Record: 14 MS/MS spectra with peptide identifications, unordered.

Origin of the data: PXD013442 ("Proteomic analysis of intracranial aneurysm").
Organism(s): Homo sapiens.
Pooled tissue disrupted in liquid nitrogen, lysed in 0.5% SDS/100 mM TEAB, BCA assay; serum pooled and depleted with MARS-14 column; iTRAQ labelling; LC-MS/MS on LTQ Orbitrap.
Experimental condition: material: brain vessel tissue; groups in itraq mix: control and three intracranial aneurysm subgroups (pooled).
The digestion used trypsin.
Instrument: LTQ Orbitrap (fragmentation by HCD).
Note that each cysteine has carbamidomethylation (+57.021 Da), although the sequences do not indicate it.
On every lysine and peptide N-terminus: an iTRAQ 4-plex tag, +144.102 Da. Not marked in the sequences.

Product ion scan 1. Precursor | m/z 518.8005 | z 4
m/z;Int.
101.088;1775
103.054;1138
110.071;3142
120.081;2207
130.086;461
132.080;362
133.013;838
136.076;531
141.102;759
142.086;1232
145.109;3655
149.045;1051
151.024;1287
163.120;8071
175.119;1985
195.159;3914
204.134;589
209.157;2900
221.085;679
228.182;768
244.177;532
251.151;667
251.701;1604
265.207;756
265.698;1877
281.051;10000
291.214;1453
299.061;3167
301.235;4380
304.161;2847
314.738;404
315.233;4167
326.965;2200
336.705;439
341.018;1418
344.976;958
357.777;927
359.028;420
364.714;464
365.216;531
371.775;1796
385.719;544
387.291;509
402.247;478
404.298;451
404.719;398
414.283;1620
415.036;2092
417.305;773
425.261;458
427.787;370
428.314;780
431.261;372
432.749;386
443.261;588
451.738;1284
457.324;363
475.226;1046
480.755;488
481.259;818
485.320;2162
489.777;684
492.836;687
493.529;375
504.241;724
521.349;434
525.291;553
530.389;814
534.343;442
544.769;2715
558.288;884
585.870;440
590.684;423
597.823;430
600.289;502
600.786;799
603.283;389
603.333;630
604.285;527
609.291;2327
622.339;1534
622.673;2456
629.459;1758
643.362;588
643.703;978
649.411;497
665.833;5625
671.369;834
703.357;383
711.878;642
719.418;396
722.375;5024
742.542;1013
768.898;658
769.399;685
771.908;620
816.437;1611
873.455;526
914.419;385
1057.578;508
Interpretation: KLVILEGELERAEER
Probability correct: 99%
Mass error: -7.3 ppm
From protein: Tropomyosin alpha-4 chain (TPM4, P67936)
Order not shown by the fragments: L9-R11, A12-E13
Explained peaks: y1 +R = 175.119; y2 +E = 304.161; y4 +AE = 504.241; y7++ +LER = 451.738; y9++ +GE = 544.769; y10++ +E = 609.291; y11++ +L = 665.833; y12++ +I = 722.375; y13++ +V = 771.908; b1 +K = 417.305; b1++ = 209.157; b2 +L = 530.389; b2++ = 265.698; b3 +V = 629.459; b3++ = 315.233; b4 +I = 742.542; b4++ = 371.775; b5++ +L = 428.314; b6++ +E = 492.836; b7++ +G = 521.349; b8++ +E = 585.870; y10-H2O++ = 600.289; whole tag = 145.109

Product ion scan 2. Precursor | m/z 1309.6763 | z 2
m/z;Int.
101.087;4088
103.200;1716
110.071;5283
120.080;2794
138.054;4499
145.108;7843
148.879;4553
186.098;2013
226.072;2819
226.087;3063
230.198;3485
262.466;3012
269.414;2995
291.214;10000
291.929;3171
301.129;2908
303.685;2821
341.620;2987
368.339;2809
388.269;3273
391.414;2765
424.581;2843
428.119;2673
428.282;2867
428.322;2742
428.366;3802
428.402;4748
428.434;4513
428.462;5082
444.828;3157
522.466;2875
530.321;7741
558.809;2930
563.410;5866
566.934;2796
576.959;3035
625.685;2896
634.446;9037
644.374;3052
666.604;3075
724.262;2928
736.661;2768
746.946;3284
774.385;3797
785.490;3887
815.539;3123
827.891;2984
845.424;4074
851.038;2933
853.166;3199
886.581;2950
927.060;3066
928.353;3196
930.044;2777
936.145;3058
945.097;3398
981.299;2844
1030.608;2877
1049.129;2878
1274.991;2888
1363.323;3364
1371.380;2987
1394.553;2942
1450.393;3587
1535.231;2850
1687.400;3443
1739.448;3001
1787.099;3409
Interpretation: LYHSEAFTVNFGDTEEAKK
Probability correct: 90%
Mass error: -0.3 ppm
From protein: Alpha-1-antitrypsin (SERPINA1, P01009)
Order not shown by the fragments: L1-E5, F7-E16
Explained peaks: y1 +K = 291.214; y2 +K = 563.410; y3 +A = 634.446; b5 = 774.385; b6 +A = 845.424; a1 = 230.198; a3 = 530.321; H immonium = 110.071; F immonium = 120.080; whole tag = 145.108

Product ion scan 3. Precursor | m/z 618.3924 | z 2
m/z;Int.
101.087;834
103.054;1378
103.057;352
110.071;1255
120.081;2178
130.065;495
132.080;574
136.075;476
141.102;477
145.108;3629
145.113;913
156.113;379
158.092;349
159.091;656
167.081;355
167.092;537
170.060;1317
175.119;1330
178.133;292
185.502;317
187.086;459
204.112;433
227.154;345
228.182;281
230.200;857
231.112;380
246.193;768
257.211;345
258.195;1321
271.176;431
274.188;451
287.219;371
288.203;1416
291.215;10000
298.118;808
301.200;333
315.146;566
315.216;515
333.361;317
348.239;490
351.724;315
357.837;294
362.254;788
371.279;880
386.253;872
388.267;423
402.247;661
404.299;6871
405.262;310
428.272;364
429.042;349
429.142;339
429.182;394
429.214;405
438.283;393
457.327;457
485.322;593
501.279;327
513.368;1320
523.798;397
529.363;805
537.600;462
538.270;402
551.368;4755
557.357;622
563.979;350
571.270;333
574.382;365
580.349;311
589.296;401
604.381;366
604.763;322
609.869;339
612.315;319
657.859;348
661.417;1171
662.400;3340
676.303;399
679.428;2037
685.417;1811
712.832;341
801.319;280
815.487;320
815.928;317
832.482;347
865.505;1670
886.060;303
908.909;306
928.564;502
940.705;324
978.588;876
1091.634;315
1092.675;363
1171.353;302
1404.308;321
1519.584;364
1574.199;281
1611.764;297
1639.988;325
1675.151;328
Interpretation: IIWQFIK
Probability correct: 99%
Mass error: +1.7 ppm
From protein: Isocitrate dehydrogenase [NADP], mitochondrial (IDH2, P48735)
Order not shown by the fragments: none
Explained peaks: y1 +K = 291.215; y2 +I = 404.299; y3 +F = 551.368; y4 +Q = 679.428; y5 +W = 865.505; y6 +I = 978.588; b1 +I = 258.195; b2 +I = 371.279; b3 +W = 557.357; b4 +Q = 685.417; b5 +F = 832.482; y1-NH3 = 274.188; y4-H2O = 661.417; y4-NH3 = 662.400; a1 = 230.200; a3 = 529.363; int WQ = 315.146; F immonium = 120.081; W immonium = 159.091; whole tag = 145.108

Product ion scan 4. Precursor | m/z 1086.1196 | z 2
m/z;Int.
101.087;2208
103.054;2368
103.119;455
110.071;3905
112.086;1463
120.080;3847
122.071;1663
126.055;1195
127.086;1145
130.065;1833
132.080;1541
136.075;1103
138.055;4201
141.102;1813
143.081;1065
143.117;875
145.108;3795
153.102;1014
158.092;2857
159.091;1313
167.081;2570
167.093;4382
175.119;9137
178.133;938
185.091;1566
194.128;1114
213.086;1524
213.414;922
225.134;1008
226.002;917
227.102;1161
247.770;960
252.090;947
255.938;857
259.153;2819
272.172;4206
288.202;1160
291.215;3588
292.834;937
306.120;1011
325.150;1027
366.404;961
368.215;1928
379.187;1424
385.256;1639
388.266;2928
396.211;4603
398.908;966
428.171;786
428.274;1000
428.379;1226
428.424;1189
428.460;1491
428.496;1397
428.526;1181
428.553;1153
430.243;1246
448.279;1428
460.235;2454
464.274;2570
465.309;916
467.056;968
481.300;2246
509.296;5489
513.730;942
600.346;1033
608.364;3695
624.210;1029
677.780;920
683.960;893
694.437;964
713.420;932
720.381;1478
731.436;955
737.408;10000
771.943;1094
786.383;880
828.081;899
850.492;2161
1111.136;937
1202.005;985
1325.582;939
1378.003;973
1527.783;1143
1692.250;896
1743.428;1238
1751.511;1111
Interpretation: NHLVEIPPNLPSSLVELR
Probability correct: 90%
Mass error: +0.7 ppm
From protein: Biglycan (BGN, P21810)
Order not shown by the fragments: P7-E16
Explained peaks: y1 +R = 175.119; y2 +L = 288.202; b1 +N = 259.153; b2 +H = 396.211; b3 +L = 509.296; b4 +V = 608.364; b5 +E = 737.408; b6 +I = 850.492; y1-NH3 = 158.092; b2-NH3 = 379.187; b5-NH3 = 720.381; a2 = 368.215; a3 = 481.300; H immonium = 110.071; R-NH3 immonium = 112.086; whole tag = 145.108

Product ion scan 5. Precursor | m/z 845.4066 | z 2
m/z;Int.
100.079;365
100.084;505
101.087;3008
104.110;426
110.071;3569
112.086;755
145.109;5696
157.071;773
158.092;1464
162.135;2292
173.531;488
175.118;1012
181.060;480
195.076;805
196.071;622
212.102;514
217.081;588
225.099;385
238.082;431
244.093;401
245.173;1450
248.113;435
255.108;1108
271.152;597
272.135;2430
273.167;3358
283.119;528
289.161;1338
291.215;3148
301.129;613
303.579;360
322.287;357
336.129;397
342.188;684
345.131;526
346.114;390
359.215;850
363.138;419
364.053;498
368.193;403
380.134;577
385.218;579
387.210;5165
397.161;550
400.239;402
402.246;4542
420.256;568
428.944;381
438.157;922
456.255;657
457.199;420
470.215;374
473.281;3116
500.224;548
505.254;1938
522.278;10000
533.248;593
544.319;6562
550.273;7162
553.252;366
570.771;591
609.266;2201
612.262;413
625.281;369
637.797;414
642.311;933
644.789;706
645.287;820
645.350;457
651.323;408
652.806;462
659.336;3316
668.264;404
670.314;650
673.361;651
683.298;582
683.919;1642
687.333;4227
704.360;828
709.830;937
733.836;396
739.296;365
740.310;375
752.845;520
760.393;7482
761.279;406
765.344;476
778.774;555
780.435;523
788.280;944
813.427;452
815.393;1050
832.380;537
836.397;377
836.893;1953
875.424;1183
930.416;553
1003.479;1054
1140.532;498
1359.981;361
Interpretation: QNYHQDSEAAINR
Probability correct: 99%
Mass error: -0.1 ppm
From protein: Ferritin heavy chain (FTH1, P02794)
Order not shown by the fragments: none
Explained peaks: y1 +R = 175.118; y2 +N = 289.161; y3 +I = 402.246; y4 +A = 473.281; y5 +A = 544.319; y6 +E = 673.361; y7 +S = 760.393; y8 +D = 875.424; y9 +Q = 1003.479; y10 +H = 1140.532; y10++ = 570.771; b1 +Q = 273.167; b2 +N = 387.210; b3 +Y = 550.273; b4 +H = 687.333; b5 +Q = 815.393; b6 +D = 930.416; b9++ +SEA = 609.266; b10++ +A = 644.789; y1-NH3 = 158.092; y2-H2O = 271.152; y2-NH3 = 272.135; y3-NH3 = 385.218; y4-NH3 = 456.255; b3-NH3 = 533.248; b6-NH3++ = 457.199; b7-H2O++ = 500.224; a1 = 245.173; a2 = 359.215; a3 = 522.278; a4 = 659.336; precursor-H2O++ = 836.397; precursor-NH3++ = 836.893; int SE = 217.081; int QD = 244.093; int YH = 301.129; H immonium = 110.071; R-NH3 immonium = 112.086; whole tag = 145.109; b10++ M+1 = 645.287

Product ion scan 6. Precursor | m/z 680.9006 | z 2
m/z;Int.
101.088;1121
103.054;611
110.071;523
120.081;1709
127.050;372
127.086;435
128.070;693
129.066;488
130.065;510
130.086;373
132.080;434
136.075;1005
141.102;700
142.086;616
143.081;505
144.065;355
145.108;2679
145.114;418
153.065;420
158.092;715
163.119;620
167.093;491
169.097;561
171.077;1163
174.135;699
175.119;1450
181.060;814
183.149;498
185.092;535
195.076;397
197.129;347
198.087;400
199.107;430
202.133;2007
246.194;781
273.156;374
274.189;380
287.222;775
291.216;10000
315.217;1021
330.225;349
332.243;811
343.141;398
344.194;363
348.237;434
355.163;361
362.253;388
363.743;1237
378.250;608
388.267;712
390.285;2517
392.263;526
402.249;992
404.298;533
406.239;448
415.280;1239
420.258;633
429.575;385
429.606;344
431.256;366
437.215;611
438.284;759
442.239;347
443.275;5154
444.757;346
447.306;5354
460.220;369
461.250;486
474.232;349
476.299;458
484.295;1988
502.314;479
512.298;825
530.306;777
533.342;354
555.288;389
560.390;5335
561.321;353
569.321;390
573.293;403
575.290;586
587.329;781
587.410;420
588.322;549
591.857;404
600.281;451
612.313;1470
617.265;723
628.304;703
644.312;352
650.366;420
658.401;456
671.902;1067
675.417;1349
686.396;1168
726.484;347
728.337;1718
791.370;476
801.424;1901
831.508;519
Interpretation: GLQSGVDIGVK
Probability correct: 99%
Mass error: -7.3 ppm
From protein: Calponin-2 (CNN2, Q99439)
Order not shown by the fragments: none
Explained peaks: y1 +K = 291.216; y2 +V = 390.285; y3 +G = 447.306; y4 +I = 560.390; y5 +D = 675.417; y7 +GV = 831.508; b1 +G = 202.133; b2 +L = 315.217; b3 +Q = 443.275; b4 +S = 530.306; b5 +G = 587.329; b6 +V = 686.396; b7 +D = 801.424; y1-NH3 = 274.189; b4-H2O = 512.298; b5-H2O = 569.321; a1 = 174.135; a2 = 287.222; a3 = 415.280; a4 = 502.314; a6 = 658.401; precursor-H2O++ = 671.902; whole tag = 145.108

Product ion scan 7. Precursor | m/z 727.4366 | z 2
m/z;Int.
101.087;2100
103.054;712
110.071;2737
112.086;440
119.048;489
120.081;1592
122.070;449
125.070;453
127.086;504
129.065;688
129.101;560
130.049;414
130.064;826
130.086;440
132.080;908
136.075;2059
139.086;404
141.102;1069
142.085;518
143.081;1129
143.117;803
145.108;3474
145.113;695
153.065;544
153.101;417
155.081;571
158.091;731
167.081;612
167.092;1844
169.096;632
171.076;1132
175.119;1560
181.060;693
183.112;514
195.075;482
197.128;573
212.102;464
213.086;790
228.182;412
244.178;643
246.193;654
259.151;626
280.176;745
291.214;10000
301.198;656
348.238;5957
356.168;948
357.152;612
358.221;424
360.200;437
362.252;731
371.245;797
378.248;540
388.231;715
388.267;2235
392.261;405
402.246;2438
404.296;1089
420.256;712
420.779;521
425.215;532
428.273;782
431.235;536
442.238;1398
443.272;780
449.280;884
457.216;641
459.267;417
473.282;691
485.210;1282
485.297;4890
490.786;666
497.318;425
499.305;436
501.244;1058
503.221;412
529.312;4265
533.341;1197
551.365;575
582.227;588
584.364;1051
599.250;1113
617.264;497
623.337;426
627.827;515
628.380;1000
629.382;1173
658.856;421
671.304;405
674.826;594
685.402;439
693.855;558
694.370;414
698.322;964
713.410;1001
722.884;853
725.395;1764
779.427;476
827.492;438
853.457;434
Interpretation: VLGDVIEVHGK
Probability correct: 99%
Mass error: +2.9 ppm
From protein: Alpha-crystallin B chain (CRYAB, P02511)
Order not shown by the fragments: L2-D4
Explained peaks: y1 +K = 291.214; y2 +G = 348.238; y3 +H = 485.297; y4 +V = 584.364; y5 +E = 713.410; b1 +V = 244.178; b4 +LGD = 529.312; b5 +V = 628.380; H immonium = 110.071

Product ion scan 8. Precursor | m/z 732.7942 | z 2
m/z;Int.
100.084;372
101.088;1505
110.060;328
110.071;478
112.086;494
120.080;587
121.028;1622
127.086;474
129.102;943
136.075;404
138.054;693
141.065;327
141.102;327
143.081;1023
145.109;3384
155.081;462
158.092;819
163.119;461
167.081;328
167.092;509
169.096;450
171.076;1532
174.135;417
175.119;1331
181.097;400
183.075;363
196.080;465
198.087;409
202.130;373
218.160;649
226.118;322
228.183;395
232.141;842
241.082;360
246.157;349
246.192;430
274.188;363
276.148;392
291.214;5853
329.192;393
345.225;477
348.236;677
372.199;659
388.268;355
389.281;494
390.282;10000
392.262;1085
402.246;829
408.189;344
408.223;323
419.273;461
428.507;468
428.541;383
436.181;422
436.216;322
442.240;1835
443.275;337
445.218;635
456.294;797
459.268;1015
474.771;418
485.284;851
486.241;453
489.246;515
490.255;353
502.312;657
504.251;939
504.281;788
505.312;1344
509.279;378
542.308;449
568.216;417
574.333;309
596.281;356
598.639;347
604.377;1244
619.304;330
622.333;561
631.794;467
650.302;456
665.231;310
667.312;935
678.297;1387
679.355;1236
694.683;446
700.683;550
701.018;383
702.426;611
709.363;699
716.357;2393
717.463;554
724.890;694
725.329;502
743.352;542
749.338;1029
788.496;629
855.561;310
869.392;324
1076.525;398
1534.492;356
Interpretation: MCCCSYNIGR
Probability correct: 90%
Mass error: -11.0 ppm
From protein: Fibrillin-1 (FBN1, P35555)
Order not shown by the fragments: none
Explained peaks: y1 +R = 175.119; y2 +G = 232.141; y3 +I = 345.225; y4 +N = 459.268; y5 +Y = 622.333; y6 +S = 709.363; y7 +C = 869.392; b1 +M = 276.148; b2 +C = 436.181; y1-NH3 = 158.092; y4-NH3 = 442.240; a2 = 408.189; a3 = 568.216; R-NH3 immonium = 112.086; Y immonium = 136.075; whole tag = 145.109

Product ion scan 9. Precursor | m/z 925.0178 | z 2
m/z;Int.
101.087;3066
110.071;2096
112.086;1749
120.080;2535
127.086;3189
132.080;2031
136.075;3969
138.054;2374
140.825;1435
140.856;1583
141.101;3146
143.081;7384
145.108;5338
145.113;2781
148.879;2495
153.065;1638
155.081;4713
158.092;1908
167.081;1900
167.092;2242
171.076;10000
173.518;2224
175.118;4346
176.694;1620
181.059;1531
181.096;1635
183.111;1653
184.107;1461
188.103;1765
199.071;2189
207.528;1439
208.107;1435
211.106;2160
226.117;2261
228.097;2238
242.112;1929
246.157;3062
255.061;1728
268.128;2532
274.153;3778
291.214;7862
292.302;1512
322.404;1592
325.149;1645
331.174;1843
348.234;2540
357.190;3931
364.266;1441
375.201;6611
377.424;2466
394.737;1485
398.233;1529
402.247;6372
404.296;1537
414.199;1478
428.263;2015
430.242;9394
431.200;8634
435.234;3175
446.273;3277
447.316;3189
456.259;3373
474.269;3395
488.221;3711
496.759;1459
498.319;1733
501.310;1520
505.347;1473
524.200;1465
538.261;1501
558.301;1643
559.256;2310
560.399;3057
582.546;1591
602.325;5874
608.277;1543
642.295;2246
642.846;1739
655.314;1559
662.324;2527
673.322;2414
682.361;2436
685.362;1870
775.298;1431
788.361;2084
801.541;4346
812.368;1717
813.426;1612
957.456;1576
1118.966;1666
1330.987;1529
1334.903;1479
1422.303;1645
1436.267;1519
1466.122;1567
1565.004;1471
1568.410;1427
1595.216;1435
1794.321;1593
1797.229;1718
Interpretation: ETVQTTEDQILKR
Probability correct: 99%
Mass error: +0.8 ppm
From protein: Vinculin (VCL, P18206)
Order not shown by the fragments: T5-D8, Q9-I10
Explained peaks: y1 +R = 175.118; y2 +K = 447.316; y3 +L = 560.399; y5 +QI = 801.541; b1 +E = 274.153; b2 +T = 375.201; b3 +V = 474.269; b4 +Q = 602.325; y1-NH3 = 158.092; b2-H2O = 357.190; b3-H2O = 456.259; b5-H2O = 685.362; a1 = 246.157; a3 = 446.273; R-NH3 immonium = 112.086; whole tag = 145.108

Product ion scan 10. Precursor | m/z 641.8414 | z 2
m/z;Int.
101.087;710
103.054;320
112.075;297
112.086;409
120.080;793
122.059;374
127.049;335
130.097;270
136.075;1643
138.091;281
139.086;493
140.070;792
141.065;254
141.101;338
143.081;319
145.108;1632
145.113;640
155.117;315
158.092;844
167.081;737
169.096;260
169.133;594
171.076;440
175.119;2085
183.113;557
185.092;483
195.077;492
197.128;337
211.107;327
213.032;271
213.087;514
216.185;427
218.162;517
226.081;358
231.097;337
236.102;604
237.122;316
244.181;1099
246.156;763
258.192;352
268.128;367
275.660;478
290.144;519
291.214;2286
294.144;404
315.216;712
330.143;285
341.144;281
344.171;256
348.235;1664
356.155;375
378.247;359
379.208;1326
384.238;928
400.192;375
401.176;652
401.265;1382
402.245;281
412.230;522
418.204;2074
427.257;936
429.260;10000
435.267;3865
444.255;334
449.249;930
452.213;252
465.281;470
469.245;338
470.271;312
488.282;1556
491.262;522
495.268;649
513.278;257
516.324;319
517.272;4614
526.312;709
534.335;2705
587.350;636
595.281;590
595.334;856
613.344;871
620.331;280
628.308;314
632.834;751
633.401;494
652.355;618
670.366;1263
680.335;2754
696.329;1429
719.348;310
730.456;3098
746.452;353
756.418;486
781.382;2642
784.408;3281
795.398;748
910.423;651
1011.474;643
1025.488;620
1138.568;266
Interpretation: ITEVTSEGFR
Probability correct: 90%
Mass error: -0.3 ppm
From protein: Collagen alpha-1(XII) chain (COL12A1, Q99715)
Order not shown by the fragments: T2-E3, S6-E7, G8-F9
Explained peaks: y1 +R = 175.119; y3 +GF = 379.208; y5 +SE = 595.281; y6 +T = 696.329; y7 +V = 795.398; y9 +TE = 1025.488; b1 +I = 258.192; b3 +TE = 488.282; b4 +V = 587.350; y1-NH3 = 158.092; b3-H2O = 470.271; precursor-H2O++ = 632.834; R-NH3 immonium = 112.086; F immonium = 120.080; whole tag = 145.108

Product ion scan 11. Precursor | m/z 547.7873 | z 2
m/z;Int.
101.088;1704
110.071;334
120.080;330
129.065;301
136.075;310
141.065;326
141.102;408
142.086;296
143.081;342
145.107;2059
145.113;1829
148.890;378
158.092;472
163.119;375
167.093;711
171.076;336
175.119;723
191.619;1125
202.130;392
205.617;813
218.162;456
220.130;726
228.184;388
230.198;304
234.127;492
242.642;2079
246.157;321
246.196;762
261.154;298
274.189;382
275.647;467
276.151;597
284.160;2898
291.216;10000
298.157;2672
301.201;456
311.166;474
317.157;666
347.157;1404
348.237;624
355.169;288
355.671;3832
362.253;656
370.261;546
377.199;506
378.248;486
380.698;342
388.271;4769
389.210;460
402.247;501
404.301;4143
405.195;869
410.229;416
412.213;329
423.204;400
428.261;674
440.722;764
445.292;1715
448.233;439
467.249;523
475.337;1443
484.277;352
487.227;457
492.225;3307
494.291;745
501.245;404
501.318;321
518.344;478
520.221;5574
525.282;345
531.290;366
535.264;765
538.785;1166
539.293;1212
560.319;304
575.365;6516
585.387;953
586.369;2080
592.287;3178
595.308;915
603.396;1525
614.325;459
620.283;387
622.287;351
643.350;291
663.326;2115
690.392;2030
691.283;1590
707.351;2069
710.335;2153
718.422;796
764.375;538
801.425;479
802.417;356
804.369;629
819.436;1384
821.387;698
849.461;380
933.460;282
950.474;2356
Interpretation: MEDGNIK
Probability correct: 99%
Mass error: -7.4 ppm
From protein: Integrin alpha-1 (ITGA1, P56199)
Order not shown by the fragments: none
Explained peaks: y1 +K = 291.216; y2 +I = 404.301; y3 +N = 518.344; y4 +G = 575.365; y5 +D = 690.392; y6 +E = 819.436; b1 +M = 276.151; b2 +E = 405.195; b3 +D = 520.221; b5 +GN = 691.283; b6 +I = 804.369; y1-NH3 = 274.189; y3-NH3 = 501.318; y6-H2O = 801.425; y6-NH3 = 802.417; a2 = 377.199; a3 = 492.225; precursor-H2O++ = 538.785

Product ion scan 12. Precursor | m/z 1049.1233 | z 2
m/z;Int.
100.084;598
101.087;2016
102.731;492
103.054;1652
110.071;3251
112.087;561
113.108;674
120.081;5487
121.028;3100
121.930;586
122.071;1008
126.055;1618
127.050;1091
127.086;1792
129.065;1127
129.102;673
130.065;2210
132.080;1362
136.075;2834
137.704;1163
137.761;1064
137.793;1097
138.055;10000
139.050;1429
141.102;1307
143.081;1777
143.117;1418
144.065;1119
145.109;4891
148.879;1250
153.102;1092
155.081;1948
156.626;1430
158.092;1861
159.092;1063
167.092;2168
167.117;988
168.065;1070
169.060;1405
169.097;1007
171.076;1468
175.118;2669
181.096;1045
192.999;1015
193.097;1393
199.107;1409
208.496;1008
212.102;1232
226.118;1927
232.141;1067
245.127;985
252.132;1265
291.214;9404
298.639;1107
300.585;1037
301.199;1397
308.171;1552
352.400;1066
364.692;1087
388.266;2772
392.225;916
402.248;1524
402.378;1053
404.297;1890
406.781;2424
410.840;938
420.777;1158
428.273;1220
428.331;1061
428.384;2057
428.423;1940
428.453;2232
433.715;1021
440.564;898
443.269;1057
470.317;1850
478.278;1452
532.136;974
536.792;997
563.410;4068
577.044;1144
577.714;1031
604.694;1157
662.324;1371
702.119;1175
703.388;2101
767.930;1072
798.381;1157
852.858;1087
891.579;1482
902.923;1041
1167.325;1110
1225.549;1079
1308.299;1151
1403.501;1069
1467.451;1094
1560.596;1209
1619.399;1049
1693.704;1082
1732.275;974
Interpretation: YLGPQYVAGITNLKK
Probability correct: 90%
Mass error: -1.9 ppm
From protein: Lactotransferrin (LTF, P02788)
Order not shown by the fragments: L2-G3, P4-Q5, Y6-I10, T11-L13
Explained peaks: y1 +K = 291.214; y2 +K = 563.410; y5 +TNL = 891.579; b1 +Y = 308.171; b3 +LG = 478.278; b5 +PQ = 703.388; Y immonium = 136.075; whole tag = 145.109

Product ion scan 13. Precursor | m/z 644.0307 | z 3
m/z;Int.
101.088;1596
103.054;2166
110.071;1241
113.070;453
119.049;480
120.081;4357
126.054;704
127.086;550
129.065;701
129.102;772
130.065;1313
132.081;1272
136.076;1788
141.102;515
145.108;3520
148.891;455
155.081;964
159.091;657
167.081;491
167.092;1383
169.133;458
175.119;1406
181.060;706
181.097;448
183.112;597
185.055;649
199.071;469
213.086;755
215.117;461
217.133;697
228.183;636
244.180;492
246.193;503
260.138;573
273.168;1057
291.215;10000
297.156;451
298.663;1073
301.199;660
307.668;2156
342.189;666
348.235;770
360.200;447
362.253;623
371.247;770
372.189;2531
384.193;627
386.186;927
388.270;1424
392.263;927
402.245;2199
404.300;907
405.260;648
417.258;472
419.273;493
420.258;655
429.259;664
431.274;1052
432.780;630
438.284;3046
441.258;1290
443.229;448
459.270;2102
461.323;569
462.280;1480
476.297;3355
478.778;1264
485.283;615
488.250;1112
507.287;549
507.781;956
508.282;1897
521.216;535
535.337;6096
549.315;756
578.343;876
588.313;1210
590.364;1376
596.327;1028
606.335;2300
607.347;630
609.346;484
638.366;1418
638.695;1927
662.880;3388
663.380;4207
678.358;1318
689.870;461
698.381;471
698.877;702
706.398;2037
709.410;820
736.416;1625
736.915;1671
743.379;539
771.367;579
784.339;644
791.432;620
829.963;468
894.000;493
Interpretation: QSVFPFESGKPFK
Probability correct: 99%
Mass error: -1.2 ppm
From protein: Galectin-3 (LGALS3, P17931)
Order not shown by the fragments: P5-E7, G9-K10
Explained peaks: y1 +K = 291.215; y2 +F = 438.284; y3 +P = 535.337; y5++ +GK = 432.780; y6++ +S = 476.297; y9++ +PFE = 662.880; y10++ +F = 736.416; b1 +Q = 273.168; b2 +S = 360.200; b3 +V = 459.270; b4 +F = 606.335; b10++ = 698.381; b2-H2O = 342.189; b3-H2O = 441.258; b10-NH3++ = 689.870; a3 = 431.274; a4 = 578.343; int SGK = 417.258; F immonium = 120.081; whole tag = 145.108; y9++ M+1 = 663.380; b10++ M+1 = 698.877; y10++ M+1 = 736.915

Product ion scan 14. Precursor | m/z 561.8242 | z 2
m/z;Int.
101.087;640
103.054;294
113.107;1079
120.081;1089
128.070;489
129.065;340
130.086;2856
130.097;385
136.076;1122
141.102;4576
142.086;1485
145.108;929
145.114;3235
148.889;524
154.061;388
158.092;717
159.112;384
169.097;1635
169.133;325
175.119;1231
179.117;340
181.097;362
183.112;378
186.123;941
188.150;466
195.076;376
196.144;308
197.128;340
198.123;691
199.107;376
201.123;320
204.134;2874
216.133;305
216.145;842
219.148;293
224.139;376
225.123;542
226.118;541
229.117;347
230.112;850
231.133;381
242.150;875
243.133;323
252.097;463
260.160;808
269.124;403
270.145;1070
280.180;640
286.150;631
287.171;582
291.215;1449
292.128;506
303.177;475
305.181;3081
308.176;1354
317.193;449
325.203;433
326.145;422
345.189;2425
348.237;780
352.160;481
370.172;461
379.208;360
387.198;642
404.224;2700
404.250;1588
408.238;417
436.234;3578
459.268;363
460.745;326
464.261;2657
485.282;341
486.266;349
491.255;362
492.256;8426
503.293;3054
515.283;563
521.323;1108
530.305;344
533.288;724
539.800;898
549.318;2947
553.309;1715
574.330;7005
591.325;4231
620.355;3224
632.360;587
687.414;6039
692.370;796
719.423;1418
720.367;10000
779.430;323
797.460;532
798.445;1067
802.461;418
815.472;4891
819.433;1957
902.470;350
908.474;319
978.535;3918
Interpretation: YQLAVTQR
Probability correct: 99%
Mass error: +2.1 ppm
From protein: Amine oxidase [copper-containing] 3 (AOC3, Q16853)
Order not shown by the fragments: none
Explained peaks: y1 +R = 175.119; y2 +Q = 303.177; y3 +T = 404.224; y4 +V = 503.293; y5 +A = 574.330; y6 +L = 687.414; y7 +Q = 815.472; y7++ = 408.238; b1 +Y = 308.176; b2 +Q = 436.234; b3 +L = 549.318; b4 +A = 620.355; b5 +V = 719.423; y1-NH3 = 158.092; y2-NH3 = 286.150; y3-NH3 = 387.198; y4-H2O = 485.282; y4-NH3 = 486.266; y7-H2O = 797.460; y7-NH3 = 798.445; b6-H2O = 802.461; a1 = 280.180; a3 = 521.323; precursor-NH3++ = 553.309; Y immonium = 136.076; whole tag = 145.108